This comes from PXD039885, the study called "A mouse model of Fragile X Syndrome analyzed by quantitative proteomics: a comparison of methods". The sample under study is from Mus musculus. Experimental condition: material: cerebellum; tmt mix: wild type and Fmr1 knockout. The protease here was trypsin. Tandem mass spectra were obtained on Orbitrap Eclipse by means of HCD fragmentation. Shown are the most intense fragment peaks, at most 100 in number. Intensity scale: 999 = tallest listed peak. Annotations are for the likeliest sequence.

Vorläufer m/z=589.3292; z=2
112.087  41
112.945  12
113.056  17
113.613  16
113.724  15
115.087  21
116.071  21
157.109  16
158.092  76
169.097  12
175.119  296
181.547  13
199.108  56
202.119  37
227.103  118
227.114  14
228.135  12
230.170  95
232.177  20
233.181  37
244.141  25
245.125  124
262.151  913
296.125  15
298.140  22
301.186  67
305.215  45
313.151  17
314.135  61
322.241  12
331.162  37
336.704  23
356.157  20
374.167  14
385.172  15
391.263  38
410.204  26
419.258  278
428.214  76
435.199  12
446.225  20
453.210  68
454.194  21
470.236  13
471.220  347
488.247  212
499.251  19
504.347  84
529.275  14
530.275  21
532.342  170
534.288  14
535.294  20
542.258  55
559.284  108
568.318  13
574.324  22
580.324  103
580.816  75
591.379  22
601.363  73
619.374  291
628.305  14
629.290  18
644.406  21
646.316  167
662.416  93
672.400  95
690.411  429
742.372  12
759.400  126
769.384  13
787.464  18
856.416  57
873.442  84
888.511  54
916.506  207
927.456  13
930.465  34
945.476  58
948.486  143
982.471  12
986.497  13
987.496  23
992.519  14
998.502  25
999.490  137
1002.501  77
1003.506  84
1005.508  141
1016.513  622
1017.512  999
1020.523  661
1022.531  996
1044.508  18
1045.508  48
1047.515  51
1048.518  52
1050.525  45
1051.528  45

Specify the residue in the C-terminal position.
R, arginine.

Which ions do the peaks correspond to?
ion	m/z
y2	262.15
b4	690.41
y4-NH3	471.22
y1	175.12
b3	619.37
b1	419.26
y4	488.25
b6	916.51
b2	532.34
y6	646.32
y7	759.40
y2-NH3	245.13
internal-PE	227.10
y5	559.28
prec-H2O(2+)	580.32
b4-H2O	672.40
a4	662.42
a2	504.35
y1-NH3	158.09
prec-NH3(2+)	580.82
b3-H2O	601.36
internal-PES	314.14
internal-PE-CO	199.11
y5-NH3	542.26
a6	888.51
tag ion	305.22
immonium R-NH3	112.09
a1	391.26
y2-H2O	244.14
internal-APE	298.14
a3	591.38
b5	787.46
y6-NH3	629.29
y1-H2O	157.11
internal-PES-H2O	296.13
internal-SAPE	385.17
y6-H2O	628.31
y3-NH3	374.17
y4-H2O	470.24
internal-AP	169.10
y7-NH3	742.37

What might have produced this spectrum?
[TMTpro]-NISAPESR
Confidence in the match: almost certain

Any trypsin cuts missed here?
Missed sites: 0.

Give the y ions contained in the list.
y1, y2, y4, y5, y6 and y7.